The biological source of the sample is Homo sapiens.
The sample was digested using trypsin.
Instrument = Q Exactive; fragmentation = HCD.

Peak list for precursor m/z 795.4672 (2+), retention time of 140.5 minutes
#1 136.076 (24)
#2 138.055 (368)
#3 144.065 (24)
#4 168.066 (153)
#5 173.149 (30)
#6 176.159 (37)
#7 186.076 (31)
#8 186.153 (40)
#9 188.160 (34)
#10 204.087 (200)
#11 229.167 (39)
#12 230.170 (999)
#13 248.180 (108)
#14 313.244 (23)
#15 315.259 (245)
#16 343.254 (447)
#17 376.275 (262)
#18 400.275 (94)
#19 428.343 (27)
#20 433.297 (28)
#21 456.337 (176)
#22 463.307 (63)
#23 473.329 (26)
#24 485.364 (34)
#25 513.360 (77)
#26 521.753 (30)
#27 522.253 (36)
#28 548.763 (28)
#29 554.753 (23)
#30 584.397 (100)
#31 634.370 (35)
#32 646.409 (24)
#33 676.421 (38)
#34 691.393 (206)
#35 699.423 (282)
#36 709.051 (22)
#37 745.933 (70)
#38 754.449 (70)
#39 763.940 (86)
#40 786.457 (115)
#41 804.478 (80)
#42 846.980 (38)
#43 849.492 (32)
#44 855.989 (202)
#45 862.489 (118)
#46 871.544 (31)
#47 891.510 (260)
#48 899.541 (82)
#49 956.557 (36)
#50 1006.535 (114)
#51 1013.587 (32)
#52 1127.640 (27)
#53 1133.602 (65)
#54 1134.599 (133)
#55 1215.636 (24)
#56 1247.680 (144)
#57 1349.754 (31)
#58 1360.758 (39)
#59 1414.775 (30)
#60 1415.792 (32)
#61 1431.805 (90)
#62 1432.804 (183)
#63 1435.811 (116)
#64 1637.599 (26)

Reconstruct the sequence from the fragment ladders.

Charge 2+ and m/z 795.4672 put the neutral mass of the precursor at 1588.920 Da.

y fragments, read from the C-terminus, starting with one water and one proton (19.018):
y1 376.275: +357.257 = K(+229.16)
y2 463.307: +87.032 = S
y4 634.370: +171.063 = maybe G + N; order not shown
y5 691.393: +57.023 = G
y6 804.478: +113.085 = L/I
y7 891.510: +87.032 = S
y8 1006.535: +115.025 = D
y9 1134.599: +128.064 = Q
y10 1247.680: +113.081 = L/I
Final y -> MH+: 342.25 = L/I with the terminal +229.16

With a proton (1.007) as the starting point, the b ladder from the N-terminus reads:
b1 343.254: +342.247 = L/I with the terminal +229.16
b2 456.337: +113.083 = L/I
b3 584.397: +128.060 = Q
b4 699.423: +115.026 = D
b5 786.457: +87.034 = S
b6 899.541: +113.084 = L/I
b7 956.557: +57.016 = G
b8 1013.587: +57.030 = G
(MH+ - H2O) less the final b ion: 558.33 = residues not identified by this step

Joining the ladders at b 1013.587 and y 463.307: 114.04 = N

(+229.16)-LLQDSLGGNSK(+229.16), calculated mass 1588.919 Da, is the peptide that was matched. The ladders do not distinguish L from I.

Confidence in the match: 99%
Ion assignments: 230.170 = cleaved tag, 315.259 = a1, 343.254 = b1, 376.275 = y1, 428.343 = a2, 456.337 = b2, 463.307 = y2, 584.397 = b3, 634.370 = y4, 691.393 = y5, 699.423 = b4, 786.457 = b5, 804.478 = y6, 871.544 = a6, 891.510 = y7, 899.541 = b6, 956.557 = b7, 1006.535 = y8, 1013.587 = b8, 1134.599 = y9, 1247.680 = y10